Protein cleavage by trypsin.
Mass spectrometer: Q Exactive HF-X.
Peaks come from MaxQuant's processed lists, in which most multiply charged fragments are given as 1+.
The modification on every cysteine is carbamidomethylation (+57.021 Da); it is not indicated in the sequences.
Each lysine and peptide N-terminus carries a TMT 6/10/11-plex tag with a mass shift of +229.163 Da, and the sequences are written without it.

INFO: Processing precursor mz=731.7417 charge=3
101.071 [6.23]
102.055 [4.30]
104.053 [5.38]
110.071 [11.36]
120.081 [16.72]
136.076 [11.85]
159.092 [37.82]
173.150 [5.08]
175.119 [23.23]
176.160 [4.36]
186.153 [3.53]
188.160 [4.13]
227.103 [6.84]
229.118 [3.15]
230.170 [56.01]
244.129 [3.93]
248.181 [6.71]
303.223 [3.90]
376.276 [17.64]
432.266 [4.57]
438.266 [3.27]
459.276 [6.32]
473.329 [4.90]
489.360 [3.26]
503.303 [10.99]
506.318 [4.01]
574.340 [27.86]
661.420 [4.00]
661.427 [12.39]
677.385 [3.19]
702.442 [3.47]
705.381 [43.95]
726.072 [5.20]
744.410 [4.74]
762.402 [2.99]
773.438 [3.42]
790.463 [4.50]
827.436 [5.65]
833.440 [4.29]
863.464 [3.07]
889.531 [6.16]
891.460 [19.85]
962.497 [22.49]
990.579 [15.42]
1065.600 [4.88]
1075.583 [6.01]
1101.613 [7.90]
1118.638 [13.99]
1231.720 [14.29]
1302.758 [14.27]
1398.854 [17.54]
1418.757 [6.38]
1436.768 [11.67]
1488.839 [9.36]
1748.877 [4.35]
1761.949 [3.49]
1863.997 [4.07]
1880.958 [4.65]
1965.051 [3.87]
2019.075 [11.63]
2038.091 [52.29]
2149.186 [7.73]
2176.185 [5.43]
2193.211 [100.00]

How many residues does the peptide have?
A total of 15 residues.

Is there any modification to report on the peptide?
No, nothing to report.

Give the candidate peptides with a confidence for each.
TTAAMWALQTVEKER, probability 99%

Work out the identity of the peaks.
| m/z | ion |
|---|---|
| 101.071 | imm(Q) |
| 102.055 | imm(E) |
| 104.053 | imm(M) |
| 159.092 | imm(W) |
| 175.119 | y1 |
| 229.118 | VE internal |
| 230.170 | whole tag |
| 244.129 | TAA internal |
| 303.223 | a1 |
| 432.266 | b2 |
| 503.303 | b3 |
| 574.340 | b4 |
| 661.420 | y3 |
| 677.385 | a5 |
| 705.381 | b5 |
| 726.072 | parent-NH3^3+ |
| 773.438 | y4-NH3 |
| 790.463 | y4 |
| 863.464 | a6 |
| 889.531 | y5 |
| 891.460 | b6 |
| 962.497 | b7 |
| 990.579 | y6 |
| 1075.583 | b8 |
| 1101.613 | y7-NH3 |
| 1118.638 | y7 |
| 1231.720 | y8 |
| 1302.758 | y9 |
| 1488.839 | y10 |
| 1761.949 | y13 |
| 2193.211 | parent |

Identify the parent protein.
Transmembrane protein 205 (TMEM205, Q6UW68), residues 110 to 124.

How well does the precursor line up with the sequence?
The m/z calculates to 731.7416, so the error is +0.2 ppm.

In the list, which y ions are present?
y1, y3, y4, y5, y6, y7, y8, y9, y10 and y13.